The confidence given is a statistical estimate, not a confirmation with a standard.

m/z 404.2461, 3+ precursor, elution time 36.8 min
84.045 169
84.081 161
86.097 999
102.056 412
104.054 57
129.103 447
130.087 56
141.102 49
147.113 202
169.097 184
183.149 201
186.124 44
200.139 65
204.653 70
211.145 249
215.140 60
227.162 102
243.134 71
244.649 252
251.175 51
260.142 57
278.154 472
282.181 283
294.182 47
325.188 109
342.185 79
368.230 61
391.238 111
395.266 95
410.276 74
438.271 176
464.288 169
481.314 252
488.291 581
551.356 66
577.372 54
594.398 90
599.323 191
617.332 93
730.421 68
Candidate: AKPALLEPIMK
Est. probability: 0.99
PTMs: none; Chemical formula: C56H99N13O14S; Bonds covered: 8 of 10; Protein's organism: Photorhabdus laumondii; Residues whose order the peaks leave open: A1-K2, P3-A4
Peak assignments: 84.045 = E-H2O immonium | 84.081 = K-NH3 immonium | 86.097 = L/I immonium | 102.056 = E immonium | 104.054 = M immonium | 129.103 = y1-H2O | 130.087 = y1-NH3 | 141.102 = int(PA-CO) | 147.113 = y1 | 169.097 = int(PA) | 183.149 = int(PI-CO) | 200.139 = b2 | 211.145 = int(PI) | 215.140 = int(LE-CO) | 243.134 = int(LE) | 244.649 = y4++ | 260.142 = y2-H2O | 278.154 = y2 | 282.181 = int(PAL) | 342.185 = int(PIM) | 368.230 = b4 | 391.238 = y3 | 395.266 = int(PALL) | 410.276 = int(KPAL) | 464.288 = b5-NH3 | 481.314 = b5 | 488.291 = y4 | 577.372 = b6-NH3 | 594.398 = b6 | 599.323 = y5-H2O | 617.332 = y5 | 730.421 = y6

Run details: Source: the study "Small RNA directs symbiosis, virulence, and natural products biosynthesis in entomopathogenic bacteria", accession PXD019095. Species of origin: Photorhabdus laumondii. Proteolytic enzyme: trypsin. Data acquired on Q Exactive.